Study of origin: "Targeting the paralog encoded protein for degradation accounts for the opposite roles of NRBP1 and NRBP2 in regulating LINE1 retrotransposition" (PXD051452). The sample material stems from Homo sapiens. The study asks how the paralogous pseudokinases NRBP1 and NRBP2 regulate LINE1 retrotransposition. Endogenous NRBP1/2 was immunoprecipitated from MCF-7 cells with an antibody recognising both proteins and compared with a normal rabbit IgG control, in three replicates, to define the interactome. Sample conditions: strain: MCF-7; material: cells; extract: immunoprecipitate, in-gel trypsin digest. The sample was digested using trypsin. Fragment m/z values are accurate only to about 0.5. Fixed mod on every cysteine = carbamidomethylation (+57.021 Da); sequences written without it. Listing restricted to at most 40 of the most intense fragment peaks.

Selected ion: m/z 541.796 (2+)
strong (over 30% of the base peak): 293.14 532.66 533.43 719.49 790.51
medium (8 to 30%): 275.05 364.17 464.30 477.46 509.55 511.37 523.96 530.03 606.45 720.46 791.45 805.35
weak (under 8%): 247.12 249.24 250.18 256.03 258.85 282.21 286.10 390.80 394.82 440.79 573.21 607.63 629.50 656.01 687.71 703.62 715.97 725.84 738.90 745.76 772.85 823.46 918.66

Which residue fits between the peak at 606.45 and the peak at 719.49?
Difference 113.04, in line with leucine or isoleucine (L/I) (residue mass 113.08).

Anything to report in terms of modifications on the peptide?
Yes, this peptide has an acetaldehyde adduct on the N-terminus.

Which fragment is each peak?
606.45,y6
719.49,y7 +L
790.51,y8 +A
464.30,y9++ +H
293.14,b2 +(+26)-EH
364.17,b3 +A
477.46,b4 +L
823.46,b8
275.05,b2-H2O
805.35,b8-H2O
918.66,b9-H2O
532.66,precursor-H2O++
607.63,y6 isotope
720.46,y7 isotope
791.45,y8 isotope

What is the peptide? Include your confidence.
(+26)-EHALTSGTIK
Certainty: 0.90

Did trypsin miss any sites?
Count: 0.

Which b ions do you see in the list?
b2, b3, b4 and b8.

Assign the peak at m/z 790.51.
m/z 790.51 is y8: the last 8 residues (ALTSGTIK), charge 1+.

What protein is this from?
Elongin-C (ELOC, Q15369), residues 34 to 43.